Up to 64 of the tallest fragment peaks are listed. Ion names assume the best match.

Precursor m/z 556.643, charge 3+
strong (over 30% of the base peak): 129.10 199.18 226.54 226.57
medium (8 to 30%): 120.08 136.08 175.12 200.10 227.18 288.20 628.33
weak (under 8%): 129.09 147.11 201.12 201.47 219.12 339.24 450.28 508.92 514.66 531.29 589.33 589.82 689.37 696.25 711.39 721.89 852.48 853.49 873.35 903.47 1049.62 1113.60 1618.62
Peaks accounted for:
175.12: y1
199.18: a2
227.18: b2
288.20: y2
531.29: y5
589.33: b11-NH3^2
628.33: y6
903.47: y8
1113.60: y10
Leading candidate: LLAQEPIKM[Oxidation]PGGEIR
Confidence in the match: 99%
Calculated monoisotopic mass: 1666.9076 Da; Intensity explained: 27%; Protein: Bicupin oxalate decarboxylase/oxidase (FOMPIDRAFT_130834, S8DYG2); Location: 224-238; Neutral mass: 1666.907 Da

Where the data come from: Origin (species): Fomitopsis pinicola. The proteins were cleaved with trypsin. Instrument: Orbitrap Exploris 480.